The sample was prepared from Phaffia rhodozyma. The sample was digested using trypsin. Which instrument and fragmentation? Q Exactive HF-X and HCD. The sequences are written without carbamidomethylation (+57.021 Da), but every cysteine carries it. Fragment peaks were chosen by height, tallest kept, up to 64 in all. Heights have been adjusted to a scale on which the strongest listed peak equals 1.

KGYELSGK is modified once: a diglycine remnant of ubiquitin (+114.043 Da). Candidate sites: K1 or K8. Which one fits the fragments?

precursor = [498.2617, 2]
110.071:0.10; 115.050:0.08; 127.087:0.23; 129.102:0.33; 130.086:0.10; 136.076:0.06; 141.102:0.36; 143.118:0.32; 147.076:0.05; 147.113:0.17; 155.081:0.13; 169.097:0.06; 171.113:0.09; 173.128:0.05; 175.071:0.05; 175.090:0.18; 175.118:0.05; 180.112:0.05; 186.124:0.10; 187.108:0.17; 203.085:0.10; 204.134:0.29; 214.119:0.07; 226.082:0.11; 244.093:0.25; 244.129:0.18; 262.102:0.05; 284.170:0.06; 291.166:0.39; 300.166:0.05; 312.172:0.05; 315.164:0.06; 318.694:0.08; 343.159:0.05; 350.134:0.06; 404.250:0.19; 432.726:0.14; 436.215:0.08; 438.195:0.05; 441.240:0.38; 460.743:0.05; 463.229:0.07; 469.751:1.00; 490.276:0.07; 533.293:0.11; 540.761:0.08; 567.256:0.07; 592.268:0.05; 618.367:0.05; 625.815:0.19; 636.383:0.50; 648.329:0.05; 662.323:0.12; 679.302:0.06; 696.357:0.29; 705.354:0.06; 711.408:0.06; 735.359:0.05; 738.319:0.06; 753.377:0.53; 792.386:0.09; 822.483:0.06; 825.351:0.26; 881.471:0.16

Site: K1. Peptide: K(gg)GYELSGK. A modification at K1 accounts for y2 at 204.134, y3 at 291.166 and y7 at 753.377, whereas one at K8 does not.

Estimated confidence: almost certain, 99%
Fragment matches: {"147.113": "y1", "204.134": "y2", "291.166": "y3", "404.250": "y4", "533.293": "y5", "696.357": "y6", "753.377": "y7", "300.166": "b2", "463.229": "b3", "592.268": "b4", "705.354": "b5", "792.386": "b6", "129.102": "y1-H2O", "130.086": "y1-NH3", "186.124": "y2-H2O", "187.108": "y2-NH3", "350.134": "internal GYE", "136.076": "imm. Y"}